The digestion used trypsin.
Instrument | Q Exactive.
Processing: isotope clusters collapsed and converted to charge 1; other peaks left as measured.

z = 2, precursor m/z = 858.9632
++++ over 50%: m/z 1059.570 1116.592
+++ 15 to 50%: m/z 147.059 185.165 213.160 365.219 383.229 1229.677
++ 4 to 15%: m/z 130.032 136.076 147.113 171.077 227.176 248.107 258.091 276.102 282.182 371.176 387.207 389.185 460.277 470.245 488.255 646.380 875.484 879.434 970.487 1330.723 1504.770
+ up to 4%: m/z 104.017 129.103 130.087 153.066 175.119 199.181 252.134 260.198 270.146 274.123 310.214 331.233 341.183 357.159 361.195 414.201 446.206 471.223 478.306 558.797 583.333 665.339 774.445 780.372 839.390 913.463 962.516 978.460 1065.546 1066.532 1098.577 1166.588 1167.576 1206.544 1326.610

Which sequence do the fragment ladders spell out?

The 2+ precursor ion, m/z 858.9632, has neutral mass 1715.912 Da.

y series | from C-terminus | start H2O + H+ (19.018):
y1 147.113: +128.095 = K
y2 260.198: +113.085 = L/I
y3 331.233: +71.035 = A
y4 460.277: +129.044 = E
y6 646.380: +186.103 = a gap, perhaps S + V
y8 875.484: +229.104 = a gap, perhaps Q + T
y9 962.516: +87.032 = S
y10 1059.570: +97.054 = P
y11 1116.592: +57.022 = G
y12 1229.677: +113.085 = L/I
y13 1330.723: +101.046 = T
y(n) 1504.770: +174.047 = a mass that would fit S + S
Delta (MH+ - last y): 212.15 = a gap, perhaps L/I + V

Reading the b ions from the N-terminus, with a proton (1.007) as the start:
b2 213.160: +212.153 = a gap, perhaps L/I + V
b(n) 387.207: +174.047 = a mass that would fit S + S
b(n) 488.255: +101.048 = T

What the steps support is <212.153><174.047>TLGPS<229.104><186.103>EALK; they leave the rest open. I and L are not distinguished.

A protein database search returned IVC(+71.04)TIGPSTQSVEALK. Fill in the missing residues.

212.153: IV, 212.152 by calculation
174.047: C(+71.04), 174.046 by calculation
229.104: TQ, 229.106 by calculation
186.103: SV, 186.100 by calculation
Whole peptide: calculated 1715.913 Da, measured 1715.912.

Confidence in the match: 0.90
Peak labels: 147.113 -> y1; 260.198 -> y2; 331.233 -> y3; 460.277 -> y4; 646.380 -> y6; 875.484 -> y8; 962.516 -> y9; 1059.570 -> y10; 1116.592 -> y11; 558.797 -> y11++; 1229.677 -> y12; 1330.723 -> y13; 1504.770 -> y14; 213.160 -> b2; 387.207 -> b3; 488.255 -> b4; 129.103 -> y1-H2O; 130.087 -> y1-NH3; 1098.577 -> y11-H2O; 470.245 -> b4-H2O; 583.333 -> b5-H2O; 185.165 -> a2; 248.107 -> internal C(+71.04)T-CO; 258.091 -> internal C(+71.04)T-H2O; 274.123 -> internal VC(+71.04); 276.102 -> internal C(+71.04)T; 371.176 -> internal C(+71.04)TI-H2O; 389.185 -> internal C(+71.04)TI; 414.201 -> internal PSTQ; 446.206 -> internal C(+71.04)TIG